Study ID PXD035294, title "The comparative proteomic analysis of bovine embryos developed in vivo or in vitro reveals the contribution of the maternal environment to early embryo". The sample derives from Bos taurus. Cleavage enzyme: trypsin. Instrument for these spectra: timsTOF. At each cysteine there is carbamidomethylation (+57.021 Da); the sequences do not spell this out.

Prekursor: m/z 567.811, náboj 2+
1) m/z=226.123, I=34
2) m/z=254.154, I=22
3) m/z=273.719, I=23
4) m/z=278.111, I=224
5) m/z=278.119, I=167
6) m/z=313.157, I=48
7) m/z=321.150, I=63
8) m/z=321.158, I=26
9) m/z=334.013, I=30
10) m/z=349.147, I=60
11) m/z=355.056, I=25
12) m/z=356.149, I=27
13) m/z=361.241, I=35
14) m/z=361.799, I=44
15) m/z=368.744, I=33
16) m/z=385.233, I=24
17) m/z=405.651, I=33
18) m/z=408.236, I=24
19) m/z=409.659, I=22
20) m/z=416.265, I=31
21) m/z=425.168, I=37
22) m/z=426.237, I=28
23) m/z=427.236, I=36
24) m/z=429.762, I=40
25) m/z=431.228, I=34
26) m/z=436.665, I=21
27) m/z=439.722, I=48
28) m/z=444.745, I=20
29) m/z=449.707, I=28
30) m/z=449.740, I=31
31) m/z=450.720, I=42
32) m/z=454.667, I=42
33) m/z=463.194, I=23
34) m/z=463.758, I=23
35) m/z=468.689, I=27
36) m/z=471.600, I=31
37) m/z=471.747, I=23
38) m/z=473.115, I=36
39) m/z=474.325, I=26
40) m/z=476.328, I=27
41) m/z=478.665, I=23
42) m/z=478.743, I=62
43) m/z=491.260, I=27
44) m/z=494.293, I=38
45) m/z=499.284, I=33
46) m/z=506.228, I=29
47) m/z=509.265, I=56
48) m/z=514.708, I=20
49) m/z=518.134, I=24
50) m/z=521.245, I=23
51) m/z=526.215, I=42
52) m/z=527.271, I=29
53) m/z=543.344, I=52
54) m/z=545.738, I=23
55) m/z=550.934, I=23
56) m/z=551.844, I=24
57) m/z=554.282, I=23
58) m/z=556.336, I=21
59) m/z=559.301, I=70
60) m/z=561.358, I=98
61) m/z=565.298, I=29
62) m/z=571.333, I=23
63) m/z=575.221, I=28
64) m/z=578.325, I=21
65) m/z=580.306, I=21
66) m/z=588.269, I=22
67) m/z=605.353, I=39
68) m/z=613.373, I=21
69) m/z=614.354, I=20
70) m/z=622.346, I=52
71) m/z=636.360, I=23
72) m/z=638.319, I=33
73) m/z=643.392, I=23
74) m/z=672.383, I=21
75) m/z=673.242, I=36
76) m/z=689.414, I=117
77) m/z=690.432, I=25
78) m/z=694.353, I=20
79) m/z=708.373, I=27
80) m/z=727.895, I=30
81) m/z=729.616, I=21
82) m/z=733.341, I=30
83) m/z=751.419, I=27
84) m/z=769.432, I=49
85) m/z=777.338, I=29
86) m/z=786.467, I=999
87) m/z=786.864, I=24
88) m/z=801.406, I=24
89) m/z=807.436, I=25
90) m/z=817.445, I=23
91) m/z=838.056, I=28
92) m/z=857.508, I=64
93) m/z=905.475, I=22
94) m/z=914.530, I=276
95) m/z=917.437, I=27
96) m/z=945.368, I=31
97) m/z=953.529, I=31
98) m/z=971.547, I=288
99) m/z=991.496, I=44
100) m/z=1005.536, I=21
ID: YGGAPQSLTLK (0.99)
PTMs: none
Molecular formula: C51H83N13O16
Calculated mass: 1133.6081 Da
Intensity explained: 48%
Bond coverage: 8 of 10
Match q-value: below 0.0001
Observed mass: 1133.607 Da
Matched peaks: 786.47 y7, 971.55 y10, 914.53 y9, 278.11 b3, 689.41 y6, 561.36 y5, 559.30 precursor-NH3++, 857.51 y8, 349.15 b4, 543.34 y5-H2O, 769.43 y7-NH3, 361.24 y3, 953.53 y10-H2O, 474.33 y4, 672.38 y6-NH3